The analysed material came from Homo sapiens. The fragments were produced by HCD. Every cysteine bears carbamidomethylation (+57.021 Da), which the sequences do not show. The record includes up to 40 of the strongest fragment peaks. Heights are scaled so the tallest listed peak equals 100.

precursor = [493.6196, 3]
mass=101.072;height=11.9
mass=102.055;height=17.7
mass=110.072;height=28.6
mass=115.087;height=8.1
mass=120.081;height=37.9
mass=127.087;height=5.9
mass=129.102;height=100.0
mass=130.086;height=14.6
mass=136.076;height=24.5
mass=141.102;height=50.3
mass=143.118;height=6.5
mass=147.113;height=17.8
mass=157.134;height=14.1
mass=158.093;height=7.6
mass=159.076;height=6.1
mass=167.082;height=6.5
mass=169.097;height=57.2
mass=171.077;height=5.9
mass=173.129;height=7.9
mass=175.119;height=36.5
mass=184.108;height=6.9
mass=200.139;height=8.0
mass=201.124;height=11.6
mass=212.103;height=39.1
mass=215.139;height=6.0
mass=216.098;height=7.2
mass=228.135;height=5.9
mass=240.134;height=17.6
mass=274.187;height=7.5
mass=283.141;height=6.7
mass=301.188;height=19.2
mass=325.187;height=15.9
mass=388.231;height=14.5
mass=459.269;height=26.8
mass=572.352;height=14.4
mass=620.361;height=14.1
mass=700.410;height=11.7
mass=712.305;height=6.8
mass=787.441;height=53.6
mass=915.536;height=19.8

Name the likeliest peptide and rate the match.
1. PAAPNLKSQLAAAAR: near certain, 99%

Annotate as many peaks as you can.
101.072 -> Q immonium | 141.102 -> a2 | 158.093 -> y1-NH3 | 169.097 -> b2 | 175.119 -> y1 | 184.108 -> internal PN-CO | 200.139 -> internal NL-CO | 212.103 -> internal PN | 216.098 -> internal SQ | 228.135 -> internal NL | 240.134 -> b3 | 283.141 -> internal APN | 325.187 -> internal PNL | 388.231 -> y4 | 459.269 -> y5 | 572.352 -> y6 | 620.361 -> y12 2+ | 700.410 -> y7 | 787.441 -> y8 | 915.536 -> y9

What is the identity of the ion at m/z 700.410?
That's y7 at m/z 700.410, in other words the last 7 residues (QLAAAAR), charge 1+.

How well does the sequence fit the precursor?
+0.3 ppm, based on a calculated m/z of 493.6194.